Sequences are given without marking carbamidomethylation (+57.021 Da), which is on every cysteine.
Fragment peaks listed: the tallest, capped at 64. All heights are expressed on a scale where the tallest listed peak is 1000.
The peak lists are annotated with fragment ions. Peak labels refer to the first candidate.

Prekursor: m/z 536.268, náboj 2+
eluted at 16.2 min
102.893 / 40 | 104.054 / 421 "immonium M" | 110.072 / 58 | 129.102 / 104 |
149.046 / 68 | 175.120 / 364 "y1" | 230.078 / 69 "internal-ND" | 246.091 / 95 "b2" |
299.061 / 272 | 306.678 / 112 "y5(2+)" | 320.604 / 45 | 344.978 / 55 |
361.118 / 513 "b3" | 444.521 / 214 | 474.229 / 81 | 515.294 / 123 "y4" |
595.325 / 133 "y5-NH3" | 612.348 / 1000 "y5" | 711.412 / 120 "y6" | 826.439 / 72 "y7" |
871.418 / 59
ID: MNDVPPKDR [confident, 99%]
PTMs: none
Molecular formula: C44H74N14O15S
Explained intensity: 75%
Bond coverage: 5 of 8
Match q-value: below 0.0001

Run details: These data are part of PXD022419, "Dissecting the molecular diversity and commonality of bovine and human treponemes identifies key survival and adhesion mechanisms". Experimental condition: material: cell pellet. Protein cleavage by trypsin. Mass spectrometer: Q Exactive.